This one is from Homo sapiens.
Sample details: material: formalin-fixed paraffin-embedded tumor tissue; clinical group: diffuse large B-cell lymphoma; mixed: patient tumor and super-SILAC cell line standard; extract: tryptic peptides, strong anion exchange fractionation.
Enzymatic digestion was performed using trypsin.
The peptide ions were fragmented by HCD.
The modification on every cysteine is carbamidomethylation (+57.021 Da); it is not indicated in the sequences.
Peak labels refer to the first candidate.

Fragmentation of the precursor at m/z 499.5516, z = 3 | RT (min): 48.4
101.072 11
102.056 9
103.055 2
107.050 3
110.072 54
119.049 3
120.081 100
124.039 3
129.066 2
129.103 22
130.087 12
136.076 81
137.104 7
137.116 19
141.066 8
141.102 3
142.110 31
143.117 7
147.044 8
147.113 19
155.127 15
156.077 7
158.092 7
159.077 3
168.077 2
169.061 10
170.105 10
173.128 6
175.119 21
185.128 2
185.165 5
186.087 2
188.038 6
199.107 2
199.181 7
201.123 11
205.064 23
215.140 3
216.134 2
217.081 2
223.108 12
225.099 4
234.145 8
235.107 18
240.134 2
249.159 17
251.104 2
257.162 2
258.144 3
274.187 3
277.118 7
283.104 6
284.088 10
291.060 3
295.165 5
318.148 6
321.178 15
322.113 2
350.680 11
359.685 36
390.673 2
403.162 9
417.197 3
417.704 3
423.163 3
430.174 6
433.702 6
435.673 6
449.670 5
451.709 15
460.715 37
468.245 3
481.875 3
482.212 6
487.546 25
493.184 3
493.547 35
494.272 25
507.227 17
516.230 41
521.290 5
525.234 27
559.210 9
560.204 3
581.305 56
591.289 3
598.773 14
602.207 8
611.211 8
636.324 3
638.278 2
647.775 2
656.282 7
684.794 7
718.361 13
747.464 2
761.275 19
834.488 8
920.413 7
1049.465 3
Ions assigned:
y1 +R	175.119
y2 +V	274.187
y4 +GY	494.272
y5 +S	581.305
y6 +H	718.361
y6^2	359.685
y7^2 +D	417.197
y8^2 +S	460.715
y9 +E	1049.465
y9^2	525.234
y10^2 +F	598.773
y11^2 +D	656.282
y12^2 +G	684.794
b2 +QG	186.087
y2-NH3	257.162
y6-H2O^2	350.680
y8-H2O^2	451.709
y9-H2O^2	516.230
y11-NH3^2	647.775
b2-H2O	168.077
b2-NH3	169.061
b3-H2O	283.104
b3-NH3	284.088
b4-H2O	430.174
b5-H2O	559.210
b5-NH3	560.204
b7-H2O	761.275
b8-H2O^2	449.670
b9-H2O^2	493.184
a1	101.072
a2	158.092
prec-H2O^3	493.547
internal ES	217.081
internal HS	225.099
internal FE	277.118
imm(E)	102.056
imm(H)	110.072
imm(F)	120.081
imm(Y)	136.076
First choice: QGDFESDHSGYVR
Certainty: very high
Modifications: none
Chemical formula: C63H89N19O24
Calculated mass: 1495.6328 Da
Share of listed intensity explained: 60%
Source protein: Structural maintenance of chromosomes flexible hinge domain-containing protein 1 (SMCHD1, A6NHR9)
Residues: 208-220
Species: Homo sapiens